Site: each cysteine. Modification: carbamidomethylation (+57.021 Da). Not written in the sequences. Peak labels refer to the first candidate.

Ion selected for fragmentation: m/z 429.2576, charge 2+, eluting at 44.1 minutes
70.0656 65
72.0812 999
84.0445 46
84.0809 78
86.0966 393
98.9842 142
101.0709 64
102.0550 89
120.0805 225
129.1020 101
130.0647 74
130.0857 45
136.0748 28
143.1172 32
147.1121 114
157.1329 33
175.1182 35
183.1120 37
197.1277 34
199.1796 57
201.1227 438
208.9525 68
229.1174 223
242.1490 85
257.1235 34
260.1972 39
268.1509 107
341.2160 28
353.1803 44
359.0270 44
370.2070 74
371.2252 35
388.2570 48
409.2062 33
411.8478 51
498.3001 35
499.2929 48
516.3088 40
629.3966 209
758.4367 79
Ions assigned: y1 = 147.1121, y2 = 260.1972, y3 = 388.2570, y4 = 516.3088, y5 = 629.3966, y6 = 758.4367, b2 = 229.1174, y1-H2O = 129.1020, y1-NH3 = 130.0857, y3-NH3 = 371.2252, y4-H2O = 498.3001, a2 = 201.1227, internal LQ = 242.1490, internal QQ = 257.1235, internal LQQ = 370.2070, imm. V = 72.0812, imm. E-H2O = 84.0445, imm. K-NH3 = 84.0809, imm. L/I = 86.0966, imm. Q = 101.0709, imm. E = 102.0550
Match: VELQQLK [near certain, 99%]
Calculated monoisotopic mass: 856.5018 Da; Cleavages seen: 6 of 6; Residues whose order the peaks leave open: none

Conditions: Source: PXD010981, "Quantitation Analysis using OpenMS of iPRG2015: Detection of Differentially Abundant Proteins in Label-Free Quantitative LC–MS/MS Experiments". Derived from Saccharomyces cerevisiae. Sample conditions: strain: S288c (ATCC 204508); material: tryptic digest of whole cells with spiked-in protein digests; spike-in mixture: sample 1. For digestion, trypsin was used. Acquisition details: instrument Q Exactive, fragmentation HCD.